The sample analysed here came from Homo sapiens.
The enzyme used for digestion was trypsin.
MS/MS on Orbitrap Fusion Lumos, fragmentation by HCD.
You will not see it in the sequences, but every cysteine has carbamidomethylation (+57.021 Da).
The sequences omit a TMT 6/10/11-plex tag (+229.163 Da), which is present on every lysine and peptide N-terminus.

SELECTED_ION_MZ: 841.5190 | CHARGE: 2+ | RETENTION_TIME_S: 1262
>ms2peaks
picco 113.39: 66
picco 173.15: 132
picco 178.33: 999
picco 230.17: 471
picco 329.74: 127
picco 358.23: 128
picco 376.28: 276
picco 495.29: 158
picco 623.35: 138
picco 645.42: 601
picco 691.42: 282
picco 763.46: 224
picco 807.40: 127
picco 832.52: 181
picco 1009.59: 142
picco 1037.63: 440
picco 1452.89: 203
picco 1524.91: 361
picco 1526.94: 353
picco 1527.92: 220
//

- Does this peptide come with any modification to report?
  No.

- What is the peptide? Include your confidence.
  AGHGAGKPTAK (near certain, 99%)

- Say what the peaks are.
  230.17 (intact tag) | 358.23 (b(2)) | 376.28 (y(1)) | 495.29 (b(3)) | 623.35 (b(5)) | 645.42 (y(4)) | 691.42 (y(10)++) | 832.52 (parent-H2O++) | 1037.63 (b(7))